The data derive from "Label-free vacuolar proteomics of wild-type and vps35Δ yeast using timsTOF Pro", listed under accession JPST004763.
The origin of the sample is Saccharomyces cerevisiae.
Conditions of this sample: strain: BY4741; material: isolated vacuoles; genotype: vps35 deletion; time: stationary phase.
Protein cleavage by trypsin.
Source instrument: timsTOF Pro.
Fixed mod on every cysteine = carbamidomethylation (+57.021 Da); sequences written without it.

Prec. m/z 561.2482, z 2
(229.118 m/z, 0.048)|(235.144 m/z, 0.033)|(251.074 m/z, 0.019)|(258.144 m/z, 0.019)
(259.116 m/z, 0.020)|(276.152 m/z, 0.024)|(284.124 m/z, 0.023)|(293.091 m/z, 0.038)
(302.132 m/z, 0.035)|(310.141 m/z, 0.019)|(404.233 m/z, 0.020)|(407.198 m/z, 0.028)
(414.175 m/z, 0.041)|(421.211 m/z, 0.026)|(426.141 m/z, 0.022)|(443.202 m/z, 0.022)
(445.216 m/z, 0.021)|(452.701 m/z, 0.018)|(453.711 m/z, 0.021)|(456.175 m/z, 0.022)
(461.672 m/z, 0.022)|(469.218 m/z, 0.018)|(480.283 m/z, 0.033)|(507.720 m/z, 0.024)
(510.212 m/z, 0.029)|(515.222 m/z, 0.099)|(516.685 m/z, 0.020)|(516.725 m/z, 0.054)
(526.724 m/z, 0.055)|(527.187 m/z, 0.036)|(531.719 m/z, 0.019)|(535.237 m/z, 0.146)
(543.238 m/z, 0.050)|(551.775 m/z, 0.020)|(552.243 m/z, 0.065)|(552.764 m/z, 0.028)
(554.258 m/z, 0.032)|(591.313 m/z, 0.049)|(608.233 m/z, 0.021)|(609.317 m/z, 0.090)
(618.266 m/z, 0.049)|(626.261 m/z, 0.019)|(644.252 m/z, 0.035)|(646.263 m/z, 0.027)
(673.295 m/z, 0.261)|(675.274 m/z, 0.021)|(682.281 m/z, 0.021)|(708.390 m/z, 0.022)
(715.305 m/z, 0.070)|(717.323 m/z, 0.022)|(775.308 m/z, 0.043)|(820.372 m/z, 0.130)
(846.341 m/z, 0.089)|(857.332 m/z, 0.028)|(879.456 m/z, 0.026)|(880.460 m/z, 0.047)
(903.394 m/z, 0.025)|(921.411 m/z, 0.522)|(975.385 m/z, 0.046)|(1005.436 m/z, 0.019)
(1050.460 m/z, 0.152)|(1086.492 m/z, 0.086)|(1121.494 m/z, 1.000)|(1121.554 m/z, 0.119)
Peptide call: AETFHEMEK
How sure: 99%
Chemical formula: C48H72N12O17S; Mass error: -3.6 ppm; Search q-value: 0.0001; Observed mass: 1120.482 Da
Labelled peaks: 258.144 -> y2-18, 276.152 -> y2, 284.124 -> b3-18, 302.132 -> b3, 407.198 -> y3, 414.175 -> internal FHE, 452.701 -> y7-17^2+, 515.222 -> internal ETFH, 516.725 -> y8-18^2+, 527.187 -> internal HEME, 552.243 -> p-18^2+, 673.295 -> y5, 715.305 -> b6, 820.372 -> y6, 846.341 -> b7, 903.394 -> y7-18, 921.411 -> y7, 975.385 -> b8, 1050.460 -> y8, 1121.494 -> p